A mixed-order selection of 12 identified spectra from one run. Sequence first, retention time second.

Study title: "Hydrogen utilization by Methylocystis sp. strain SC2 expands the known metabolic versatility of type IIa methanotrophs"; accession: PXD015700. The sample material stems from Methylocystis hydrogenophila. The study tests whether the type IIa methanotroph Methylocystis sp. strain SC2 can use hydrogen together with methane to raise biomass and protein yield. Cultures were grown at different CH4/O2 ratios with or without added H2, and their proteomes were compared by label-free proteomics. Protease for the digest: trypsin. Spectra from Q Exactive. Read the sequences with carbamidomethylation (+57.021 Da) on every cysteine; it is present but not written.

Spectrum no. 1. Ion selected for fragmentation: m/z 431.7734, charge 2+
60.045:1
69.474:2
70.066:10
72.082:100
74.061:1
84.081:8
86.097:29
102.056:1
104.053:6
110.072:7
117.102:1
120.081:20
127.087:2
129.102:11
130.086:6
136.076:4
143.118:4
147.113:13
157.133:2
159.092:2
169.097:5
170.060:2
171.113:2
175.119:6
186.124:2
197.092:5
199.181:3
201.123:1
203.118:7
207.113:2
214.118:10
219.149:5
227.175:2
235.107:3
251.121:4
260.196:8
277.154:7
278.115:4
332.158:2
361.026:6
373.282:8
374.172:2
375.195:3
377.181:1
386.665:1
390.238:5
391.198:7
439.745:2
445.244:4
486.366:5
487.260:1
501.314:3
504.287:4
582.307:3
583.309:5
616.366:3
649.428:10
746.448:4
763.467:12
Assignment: VNYLLLK [almost certain, 99%]
Labelled peaks: 147.113 = y1, 260.196 = y2, 373.282 = y3, 486.366 = y4, 649.428 = y5, 763.467 = y6, 214.118 = b2, 377.181 = b3, 129.102 = y1-H2O, 130.086 = y1-NH3, 746.448 = y6-NH3, 197.092 = b2-NH3, 186.124 = a2, 199.181 = int(LL-CO), 227.175 = int(LL), 277.154 = int(YL), 278.115 = int(NY), 390.238 = int(YLL), 391.198 = int(NYL), 72.082 = imm V, 84.081 = imm K-NH3, 86.097 = imm L/I, 136.076 = imm Y
RT: 65.2 min

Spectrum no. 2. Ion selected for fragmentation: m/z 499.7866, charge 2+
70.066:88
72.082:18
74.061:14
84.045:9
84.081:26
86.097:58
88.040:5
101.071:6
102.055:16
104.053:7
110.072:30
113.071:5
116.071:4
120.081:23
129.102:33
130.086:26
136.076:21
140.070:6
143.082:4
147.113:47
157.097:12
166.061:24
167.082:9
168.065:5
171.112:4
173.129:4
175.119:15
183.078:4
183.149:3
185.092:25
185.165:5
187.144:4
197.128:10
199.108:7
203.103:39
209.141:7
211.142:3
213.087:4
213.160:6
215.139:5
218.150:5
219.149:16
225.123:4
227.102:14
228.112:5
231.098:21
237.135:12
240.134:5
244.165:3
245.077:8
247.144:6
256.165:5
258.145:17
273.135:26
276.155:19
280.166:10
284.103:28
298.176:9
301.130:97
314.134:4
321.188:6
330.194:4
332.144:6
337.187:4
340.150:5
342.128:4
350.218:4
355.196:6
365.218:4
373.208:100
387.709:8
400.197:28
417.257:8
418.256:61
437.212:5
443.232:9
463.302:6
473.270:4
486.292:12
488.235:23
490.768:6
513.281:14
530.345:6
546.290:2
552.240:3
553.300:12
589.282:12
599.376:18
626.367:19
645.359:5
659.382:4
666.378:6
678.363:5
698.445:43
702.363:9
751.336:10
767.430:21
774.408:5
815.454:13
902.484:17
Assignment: YHVLLPEK [almost certain, 99%]
Labelled peaks: 147.113 = y1, 276.155 = y2, 373.208 = y3, 486.292 = y4, 599.376 = y5, 698.445 = y6, 418.256 = y7 2+, 301.130 = b2, 400.197 = b3, 513.281 = b4, 626.367 = b5, 129.102 = y1-H2O, 130.086 = y1-NH3, 258.145 = y2-H2O, 355.196 = y3-H2O, 273.135 = a2, 183.149 = int(LP-CO), 185.165 = int(VL-CO), 199.108 = int(PE-CO), 209.141 = int(HV-CO), 211.142 = int(LP), 213.160 = int(VL), 227.102 = int(PE), 237.135 = int(HV), 350.218 = int(HVL), 463.302 = int(HVLL), 70.066 = imm P, 72.082 = imm V, 84.045 = imm E-H2O, 84.081 = imm K-NH3, 86.097 = imm L/I, 102.055 = imm E, 110.072 = imm H, 136.076 = imm Y
RT: 41.8 min

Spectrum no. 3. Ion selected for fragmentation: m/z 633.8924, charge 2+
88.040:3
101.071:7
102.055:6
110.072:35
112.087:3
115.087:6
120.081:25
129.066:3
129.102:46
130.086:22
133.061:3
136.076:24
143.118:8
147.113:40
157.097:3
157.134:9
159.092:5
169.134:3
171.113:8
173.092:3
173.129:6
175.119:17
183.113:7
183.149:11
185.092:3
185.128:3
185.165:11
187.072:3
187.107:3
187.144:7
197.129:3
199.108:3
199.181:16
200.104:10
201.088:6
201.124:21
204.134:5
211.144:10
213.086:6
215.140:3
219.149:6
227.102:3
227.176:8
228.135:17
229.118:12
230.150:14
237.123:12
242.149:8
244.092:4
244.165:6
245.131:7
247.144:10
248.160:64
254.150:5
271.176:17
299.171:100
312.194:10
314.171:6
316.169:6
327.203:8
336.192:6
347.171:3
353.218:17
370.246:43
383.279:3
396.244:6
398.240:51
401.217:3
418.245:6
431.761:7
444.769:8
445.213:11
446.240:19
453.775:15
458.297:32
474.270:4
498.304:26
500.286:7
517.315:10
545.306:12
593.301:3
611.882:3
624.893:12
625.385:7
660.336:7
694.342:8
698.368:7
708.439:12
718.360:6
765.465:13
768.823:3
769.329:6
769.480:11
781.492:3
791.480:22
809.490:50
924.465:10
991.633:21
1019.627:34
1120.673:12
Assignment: IIRDPLTPITK [almost certain, 99%]
Labelled peaks: 147.113 = y1, 248.160 = y2, 458.297 = y4, 769.480 = y7, 227.176 = b2, 383.279 = b3, 498.304 = b4, 708.439 = b6, 809.490 = b7, 453.775 = b8 2+, 1019.627 = b9, 1120.673 = b10, 129.102 = y1-H2O, 130.086 = y1-NH3, 230.150 = y2-H2O, 791.480 = b7-H2O, 396.244 = b7-H2O 2+, 444.769 = b8-H2O 2+, 199.181 = a2, 781.492 = a7, 991.633 = a9, 624.893 = precursor-H2O 2+, 625.385 = precursor-NH3 2+, 312.194 = int(PLT), 88.040 = imm D, 112.087 = imm R-NH3
RT: 54.2 min

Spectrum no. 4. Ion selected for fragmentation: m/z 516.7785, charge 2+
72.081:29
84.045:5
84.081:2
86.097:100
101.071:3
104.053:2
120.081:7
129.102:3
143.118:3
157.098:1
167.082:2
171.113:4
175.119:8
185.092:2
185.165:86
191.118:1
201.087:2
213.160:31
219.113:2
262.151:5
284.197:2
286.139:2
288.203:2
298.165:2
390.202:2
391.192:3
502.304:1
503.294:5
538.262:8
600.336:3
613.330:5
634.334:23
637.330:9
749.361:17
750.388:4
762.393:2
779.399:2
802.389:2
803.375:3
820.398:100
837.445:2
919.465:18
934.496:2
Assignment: IVADMNTLR [almost certain, 99%]
Labelled peaks: 175.119 = y1, 288.203 = y2, 503.294 = y4, 634.334 = y5, 749.361 = y6, 820.398 = y7, 919.465 = y8, 213.160 = b2, 284.197 = b3, 802.389 = y7-H2O, 803.375 = y7-NH3, 185.165 = a2, 143.118 = int(VA-CO), 171.113 = int(VA), 286.139 = int(VAD), 72.081 = imm V, 86.097 = imm L/I, 104.053 = imm M
RT: 46.2 min

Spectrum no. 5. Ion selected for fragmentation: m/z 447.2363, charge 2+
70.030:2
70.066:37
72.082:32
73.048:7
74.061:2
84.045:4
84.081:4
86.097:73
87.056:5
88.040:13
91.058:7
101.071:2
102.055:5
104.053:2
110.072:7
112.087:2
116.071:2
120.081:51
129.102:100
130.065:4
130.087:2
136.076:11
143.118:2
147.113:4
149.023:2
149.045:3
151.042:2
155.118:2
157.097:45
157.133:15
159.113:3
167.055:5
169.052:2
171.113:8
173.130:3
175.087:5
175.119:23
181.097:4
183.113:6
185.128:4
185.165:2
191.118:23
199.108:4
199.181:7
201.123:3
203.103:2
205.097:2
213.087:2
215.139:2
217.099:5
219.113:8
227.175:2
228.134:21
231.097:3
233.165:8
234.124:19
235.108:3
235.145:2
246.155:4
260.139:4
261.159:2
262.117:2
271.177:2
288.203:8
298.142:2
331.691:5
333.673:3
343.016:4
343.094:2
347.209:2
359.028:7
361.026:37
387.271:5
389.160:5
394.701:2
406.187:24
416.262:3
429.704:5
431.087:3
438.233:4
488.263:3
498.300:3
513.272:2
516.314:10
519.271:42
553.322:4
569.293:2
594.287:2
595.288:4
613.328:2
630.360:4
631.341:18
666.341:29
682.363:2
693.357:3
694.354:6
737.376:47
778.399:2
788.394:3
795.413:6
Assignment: GVAFICAR [almost certain, 98%]
Labelled peaks: 175.119 = y1, 246.155 = y2, 406.187 = y3, 519.271 = y4, 260.139 = y4 2+, 666.341 = y5, 333.673 = y5 2+, 737.376 = y6, 157.097 = b2, 228.134 = b3, 389.160 = y3-NH3, 129.102 = a2, 438.233 = precursor-H2O 2+, 143.118 = int(VA-CO), 171.113 = int(VA), 191.118 = int(AF-CO), 219.113 = int(AF), 233.165 = int(FI-CO), 261.159 = int(FI), 72.082 = imm V, 86.097 = imm L/I, 112.087 = imm R-NH3, 120.081 = imm F
RT: 50.1 min

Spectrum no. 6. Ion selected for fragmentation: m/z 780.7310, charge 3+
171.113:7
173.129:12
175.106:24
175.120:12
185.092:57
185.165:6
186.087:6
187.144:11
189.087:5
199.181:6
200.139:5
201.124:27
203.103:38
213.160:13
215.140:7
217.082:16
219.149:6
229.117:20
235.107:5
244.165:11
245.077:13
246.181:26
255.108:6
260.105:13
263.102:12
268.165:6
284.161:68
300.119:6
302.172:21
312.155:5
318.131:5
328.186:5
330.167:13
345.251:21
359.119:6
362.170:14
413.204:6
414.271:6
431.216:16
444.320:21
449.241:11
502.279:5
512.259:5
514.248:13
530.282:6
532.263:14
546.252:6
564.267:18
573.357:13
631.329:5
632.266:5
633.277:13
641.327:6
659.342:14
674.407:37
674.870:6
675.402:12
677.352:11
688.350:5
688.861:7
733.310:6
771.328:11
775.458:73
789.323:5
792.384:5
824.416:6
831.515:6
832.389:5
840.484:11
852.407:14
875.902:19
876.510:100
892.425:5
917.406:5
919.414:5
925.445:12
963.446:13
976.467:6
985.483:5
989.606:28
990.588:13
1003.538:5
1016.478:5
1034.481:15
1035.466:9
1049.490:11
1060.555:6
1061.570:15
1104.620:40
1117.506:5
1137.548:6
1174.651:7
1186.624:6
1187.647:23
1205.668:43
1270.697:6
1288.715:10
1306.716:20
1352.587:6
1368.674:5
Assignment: TTVFDLDGNATTDLTTTEVVVK [almost certain, 99%]
Labelled peaks: 246.181 = y2, 345.251 = y3, 173.129 = y3 2+, 444.320 = y4, 573.357 = y5, 674.407 = y6, 775.458 = y7, 876.510 = y8, 1104.620 = y10, 1205.668 = y11, 1306.716 = y12, 203.103 = b2, 302.172 = b3, 449.241 = b4, 564.267 = b5, 677.352 = b6, 792.384 = b7, 963.446 = b9, 1034.481 = b10, 1187.647 = y11-H2O, 1288.715 = y12-H2O, 1060.555 = y20-H2O 2+, 185.092 = b2-H2O, 284.161 = b3-H2O, 546.252 = b5-H2O, 659.342 = b6-H2O, 1016.478 = b10-H2O, 175.106 = a2, 186.087 = int(NA), 187.144 = int(LT-CO), 189.087 = int(TD-CO), 201.124 = int(TV), 215.140 = int(LT), 217.082 = int(TD), 229.117 = int(DL), 235.107 = int(FD-CO), 263.102 = int(FD), 300.119 = int(TTD-H2O), 312.155 = int(TDL-H2O), 318.131 = int(TTD), 328.186 = int(EVV), 330.167 = int(TDL), 362.170 = int(VFD), 431.216 = int(TTDL)
RT: 90.7 min

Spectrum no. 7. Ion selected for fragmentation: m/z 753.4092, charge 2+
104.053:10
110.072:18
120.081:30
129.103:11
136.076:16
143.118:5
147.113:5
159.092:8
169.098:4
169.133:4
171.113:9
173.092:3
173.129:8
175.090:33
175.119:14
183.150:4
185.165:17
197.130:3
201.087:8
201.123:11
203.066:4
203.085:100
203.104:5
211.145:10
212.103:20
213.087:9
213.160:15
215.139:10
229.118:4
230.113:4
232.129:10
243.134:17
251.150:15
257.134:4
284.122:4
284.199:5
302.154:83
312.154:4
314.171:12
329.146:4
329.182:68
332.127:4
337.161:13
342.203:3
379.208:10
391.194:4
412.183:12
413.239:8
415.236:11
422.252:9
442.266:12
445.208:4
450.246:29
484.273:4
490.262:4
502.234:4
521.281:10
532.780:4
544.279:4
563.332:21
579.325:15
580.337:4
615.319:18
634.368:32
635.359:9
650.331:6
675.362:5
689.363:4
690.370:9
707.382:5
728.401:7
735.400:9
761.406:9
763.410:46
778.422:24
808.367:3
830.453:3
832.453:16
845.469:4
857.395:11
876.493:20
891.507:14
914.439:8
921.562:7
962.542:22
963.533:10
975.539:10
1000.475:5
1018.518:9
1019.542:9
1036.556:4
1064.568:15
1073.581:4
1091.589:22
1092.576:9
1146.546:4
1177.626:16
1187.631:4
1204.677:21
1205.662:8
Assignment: MAVLEALAQHLPNV [almost certain, 99%]
Labelled peaks: 232.129 = y2, 329.182 = y3, 442.266 = y4, 579.325 = y5, 707.382 = y6, 778.422 = y7, 891.507 = y8, 962.542 = y9, 1091.589 = y10, 1204.677 = y11, 203.085 = b2, 302.154 = b3, 415.236 = b4, 544.279 = b5, 615.319 = b6, 728.401 = b7, 1064.568 = b10, 532.780 = b10 2+, 1177.626 = b11, 312.154 = y3-NH3, 761.406 = y7-NH3, 1073.581 = y10-H2O, 1187.631 = y11-NH3, 175.090 = a2, 1036.556 = a10, 143.118 = int(AV-CO), 171.113 = int(AV), 173.092 = int(EA-CO), 183.150 = int(LP-CO), 185.165 = int(VL-CO), 201.087 = int(EA), 211.145 = int(LP), 212.103 = int(PN), 213.160 = int(VL), 215.139 = int(LE-CO), 243.134 = int(LE), 251.150 = int(HL), 284.199 = int(AVL), 314.171 = int(LEA), 337.161 = int(AQH), 342.203 = int(VLE), 379.208 = int(QHL), 413.239 = int(AVLE), 450.246 = int(LAQH), 104.053 = imm M, 110.072 = imm H
RT: 111.4 min

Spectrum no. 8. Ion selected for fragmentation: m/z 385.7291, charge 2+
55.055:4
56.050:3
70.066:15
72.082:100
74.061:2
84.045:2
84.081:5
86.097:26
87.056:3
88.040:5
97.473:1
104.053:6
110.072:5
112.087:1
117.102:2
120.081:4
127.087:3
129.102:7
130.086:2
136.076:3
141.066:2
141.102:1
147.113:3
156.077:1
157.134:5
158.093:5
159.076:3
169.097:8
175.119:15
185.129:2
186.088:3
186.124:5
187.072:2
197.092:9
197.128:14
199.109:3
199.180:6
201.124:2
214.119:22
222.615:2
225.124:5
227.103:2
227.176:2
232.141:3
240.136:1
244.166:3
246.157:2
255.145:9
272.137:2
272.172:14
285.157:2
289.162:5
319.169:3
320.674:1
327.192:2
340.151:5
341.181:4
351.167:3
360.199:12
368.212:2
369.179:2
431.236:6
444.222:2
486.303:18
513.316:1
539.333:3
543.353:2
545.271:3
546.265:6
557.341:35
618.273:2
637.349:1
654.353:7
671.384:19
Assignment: VNATIPR [highly likely, 95%]
Labelled peaks: 175.119 = y1, 272.172 = y2, 486.303 = y4, 557.341 = y5, 671.384 = y6, 214.119 = b2, 285.157 = b3, 158.093 = y1-NH3, 255.145 = y2-NH3, 539.333 = y5-H2O, 654.353 = y6-NH3, 327.192 = y6-H2O 2+, 197.092 = b2-NH3, 369.179 = b4-NH3, 186.124 = a2, 186.088 = int(NA), 70.066 = imm P, 72.082 = imm V, 74.061 = imm T, 86.097 = imm L/I, 87.056 = imm N, 112.087 = imm R-NH3
RT: 28.2 min

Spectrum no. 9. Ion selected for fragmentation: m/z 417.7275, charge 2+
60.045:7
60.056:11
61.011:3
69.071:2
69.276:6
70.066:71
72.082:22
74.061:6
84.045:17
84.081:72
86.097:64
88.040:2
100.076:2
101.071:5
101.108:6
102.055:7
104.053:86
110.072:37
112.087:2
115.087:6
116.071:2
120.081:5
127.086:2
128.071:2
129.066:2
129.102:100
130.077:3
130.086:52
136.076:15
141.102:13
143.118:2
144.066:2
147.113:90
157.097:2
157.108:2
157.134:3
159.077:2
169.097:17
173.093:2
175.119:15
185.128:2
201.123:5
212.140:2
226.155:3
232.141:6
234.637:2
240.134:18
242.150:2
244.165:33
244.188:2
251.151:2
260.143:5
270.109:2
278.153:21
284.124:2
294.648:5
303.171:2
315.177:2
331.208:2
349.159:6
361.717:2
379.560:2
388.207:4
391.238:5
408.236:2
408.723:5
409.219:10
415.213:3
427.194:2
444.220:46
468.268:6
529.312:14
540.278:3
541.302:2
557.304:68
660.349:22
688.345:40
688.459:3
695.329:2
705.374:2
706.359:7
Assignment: RASELMK [highly likely, 90%]
Labelled peaks: 147.113 = y1, 278.153 = y2, 391.238 = y3, 315.177 = b3, 444.220 = b4, 557.304 = b5, 688.345 = b6, 129.102 = y1-H2O, 130.086 = y1-NH3, 260.143 = y2-H2O, 427.194 = b4-NH3, 540.278 = b5-NH3, 529.312 = a5, 660.349 = a6, 408.723 = precursor-H2O 2+, 409.219 = precursor-NH3 2+, 159.077 = int(AS), 60.045 = imm S, 84.045 = imm E-H2O, 84.081 = imm K-NH3, 86.097 = imm L/I, 101.108 = imm K, 102.055 = imm E, 104.053 = imm M, 112.087 = imm R-NH3
RT: 13.0 min

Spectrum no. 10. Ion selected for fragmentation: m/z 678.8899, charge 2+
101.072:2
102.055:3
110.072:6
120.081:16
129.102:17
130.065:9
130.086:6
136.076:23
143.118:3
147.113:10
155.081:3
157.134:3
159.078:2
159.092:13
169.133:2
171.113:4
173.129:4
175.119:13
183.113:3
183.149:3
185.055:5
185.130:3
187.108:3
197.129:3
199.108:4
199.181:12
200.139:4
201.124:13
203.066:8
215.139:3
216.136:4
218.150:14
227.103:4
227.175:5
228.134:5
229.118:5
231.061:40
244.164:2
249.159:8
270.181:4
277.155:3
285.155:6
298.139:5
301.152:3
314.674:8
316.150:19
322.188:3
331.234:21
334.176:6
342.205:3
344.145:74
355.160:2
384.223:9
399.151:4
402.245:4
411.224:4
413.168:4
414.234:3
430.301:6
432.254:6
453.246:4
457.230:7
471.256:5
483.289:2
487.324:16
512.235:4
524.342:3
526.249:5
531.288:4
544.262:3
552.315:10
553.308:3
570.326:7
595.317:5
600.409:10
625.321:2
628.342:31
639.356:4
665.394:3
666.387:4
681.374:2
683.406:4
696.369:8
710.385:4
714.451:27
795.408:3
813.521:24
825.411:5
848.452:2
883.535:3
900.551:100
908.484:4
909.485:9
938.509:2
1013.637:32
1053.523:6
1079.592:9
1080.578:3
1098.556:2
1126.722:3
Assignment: DDLLSVNLGVIAK [almost certain, 99%]
Labelled peaks: 147.113 = y1, 218.150 = y2, 331.234 = y3, 430.301 = y4, 487.324 = y5, 600.409 = y6, 714.451 = y7, 813.521 = y8, 900.551 = y9, 1013.637 = y10, 1126.722 = y11, 231.061 = b2, 344.145 = b3, 457.230 = b4, 544.262 = b5, 129.102 = y1-H2O, 130.086 = y1-NH3, 200.139 = y2-H2O, 201.124 = y2-NH3, 526.249 = b5-H2O, 625.321 = b6-H2O, 203.066 = a2, 316.150 = a3, 143.118 = int(LG-CO), 157.134 = int(IA-CO), 171.113 = int(LG), 185.130 = int(IA), 187.108 = int(SV), 199.181 = int(LL-CO), 227.175 = int(LL), 228.134 = int(NL), 229.118 = int(DL), 270.181 = int(LGV), 285.155 = int(NLG), 301.152 = int(SVN), 342.205 = int(DLL), 384.223 = int(VNLG), 414.234 = int(LSVN)
RT: 94.8 min

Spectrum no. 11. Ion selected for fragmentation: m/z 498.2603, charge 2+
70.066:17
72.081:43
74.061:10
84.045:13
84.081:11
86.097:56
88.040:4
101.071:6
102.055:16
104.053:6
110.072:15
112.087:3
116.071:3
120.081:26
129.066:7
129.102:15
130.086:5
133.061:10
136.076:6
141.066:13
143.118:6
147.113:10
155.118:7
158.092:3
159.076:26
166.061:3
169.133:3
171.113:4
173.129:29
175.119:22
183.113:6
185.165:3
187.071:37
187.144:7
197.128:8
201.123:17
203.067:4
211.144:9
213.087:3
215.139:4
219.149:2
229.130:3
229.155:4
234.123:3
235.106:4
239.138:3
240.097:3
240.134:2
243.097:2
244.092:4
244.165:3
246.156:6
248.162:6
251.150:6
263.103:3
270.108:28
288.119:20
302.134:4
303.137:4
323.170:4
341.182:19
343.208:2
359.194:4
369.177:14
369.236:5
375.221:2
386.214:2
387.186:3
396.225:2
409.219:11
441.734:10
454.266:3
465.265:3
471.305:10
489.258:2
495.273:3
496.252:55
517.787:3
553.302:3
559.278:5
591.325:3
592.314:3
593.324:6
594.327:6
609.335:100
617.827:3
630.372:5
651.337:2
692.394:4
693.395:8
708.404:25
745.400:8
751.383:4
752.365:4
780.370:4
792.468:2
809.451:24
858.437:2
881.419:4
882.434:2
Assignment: GETVLSYAR [almost certain, 99%]
Labelled peaks: 175.119 = y1, 246.156 = y2, 409.219 = y3, 496.252 = y4, 609.335 = y5, 708.404 = y6, 809.451 = y7, 187.071 = b2, 288.119 = b3, 387.186 = b4, 158.092 = y1-NH3, 229.130 = y2-NH3, 591.325 = y5-H2O, 592.314 = y5-NH3, 396.225 = y7-H2O 2+, 270.108 = b3-H2O, 369.177 = b4-H2O, 159.076 = a2, 359.194 = a4, 489.258 = precursor-H2O 2+, 173.129 = int(TV-CO), 183.113 = int(TV-H2O), 201.123 = int(TV), 235.106 = int(YA), 72.081 = imm V, 74.061 = imm T, 84.045 = imm E-H2O, 86.097 = imm L/I, 102.055 = imm E, 112.087 = imm R-NH3, 136.076 = imm Y
RT: 43.2 min

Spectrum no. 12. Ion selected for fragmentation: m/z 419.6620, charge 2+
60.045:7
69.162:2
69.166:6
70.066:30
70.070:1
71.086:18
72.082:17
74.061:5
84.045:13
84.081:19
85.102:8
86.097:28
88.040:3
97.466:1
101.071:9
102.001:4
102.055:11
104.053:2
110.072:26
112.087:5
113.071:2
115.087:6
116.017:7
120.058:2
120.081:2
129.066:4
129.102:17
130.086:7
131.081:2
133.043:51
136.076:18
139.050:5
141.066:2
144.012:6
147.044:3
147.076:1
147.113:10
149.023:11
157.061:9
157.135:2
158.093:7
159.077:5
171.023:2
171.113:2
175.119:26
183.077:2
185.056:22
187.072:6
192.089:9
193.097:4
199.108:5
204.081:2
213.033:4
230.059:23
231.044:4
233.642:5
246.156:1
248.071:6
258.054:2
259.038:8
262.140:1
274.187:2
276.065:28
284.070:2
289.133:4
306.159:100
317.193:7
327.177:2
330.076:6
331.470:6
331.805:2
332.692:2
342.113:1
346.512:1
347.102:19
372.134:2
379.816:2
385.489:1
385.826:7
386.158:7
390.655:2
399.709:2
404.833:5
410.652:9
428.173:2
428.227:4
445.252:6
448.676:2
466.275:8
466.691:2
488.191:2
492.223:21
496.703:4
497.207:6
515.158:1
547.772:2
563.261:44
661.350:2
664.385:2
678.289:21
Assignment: CDAADMR [almost certain, 98%]
Labelled peaks: 175.119 = y1, 306.159 = y2, 492.223 = y4, 563.261 = y5, 678.289 = y6, 276.065 = b2, 347.102 = b3, 158.093 = y1-NH3, 289.133 = y2-NH3, 258.054 = b2-H2O, 515.158 = b5-H2O, 133.043 = a1, 248.071 = a2, 88.040 = imm D, 104.053 = imm M, 112.087 = imm R-NH3
RT: 12.8 min